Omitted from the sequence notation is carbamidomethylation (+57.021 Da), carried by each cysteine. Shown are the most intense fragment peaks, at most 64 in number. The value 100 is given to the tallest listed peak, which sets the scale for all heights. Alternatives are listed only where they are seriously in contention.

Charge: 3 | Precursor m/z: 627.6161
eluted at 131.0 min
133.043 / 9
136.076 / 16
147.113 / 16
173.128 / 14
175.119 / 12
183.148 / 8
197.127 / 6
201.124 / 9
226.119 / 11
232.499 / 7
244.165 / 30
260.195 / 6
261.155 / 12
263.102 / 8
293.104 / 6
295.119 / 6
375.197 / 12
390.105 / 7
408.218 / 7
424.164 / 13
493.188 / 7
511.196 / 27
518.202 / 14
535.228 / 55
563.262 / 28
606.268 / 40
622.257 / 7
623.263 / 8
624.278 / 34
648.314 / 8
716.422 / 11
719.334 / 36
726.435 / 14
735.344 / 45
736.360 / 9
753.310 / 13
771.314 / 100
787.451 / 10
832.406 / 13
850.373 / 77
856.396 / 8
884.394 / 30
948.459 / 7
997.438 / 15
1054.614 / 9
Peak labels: immonium C(cam) (133.043); y(1)+ (147.113); int(SL-CO) (173.128); int(SL) (201.124); y(2)+ (261.155); int(FD) (263.102); b(2)+ (295.119); y(3)+ (375.197); b(3)+ (424.164); b(4)-H2O+ (493.188); b(4)+ (511.196); y(4)-NH3+ (518.202); y(4)+ (535.228); b(5)-H2O+ (606.268); b(5)+ (624.278); y(5)+ (648.314); y(6)+ (735.344); b(6)-H2O+ (753.310); b(6)+ (771.314); y(7)+ (850.373); b(7)+ (884.394); y(8)+ (997.438)
Ranked matches: {"(+26)-MHESLM(ox)LFDSICNNK": "probable"}
Theoretical neutral mass: 1879.8267 Da
Precursor error: -0.1 ppm
Intensity explained: 67%
Backbone bonds with an ion: 13 of 14
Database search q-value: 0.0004
Organism: Mus musculus
Observed mass: 1879.826 Da
Residues the ladder does not order: M1-H2

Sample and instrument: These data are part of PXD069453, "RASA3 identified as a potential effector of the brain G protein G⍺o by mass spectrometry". Sample: Mus musculus. The peptides result from digestion with trypsin. Instrument used: Q Exactive Plus. Fragmentation used: HCD.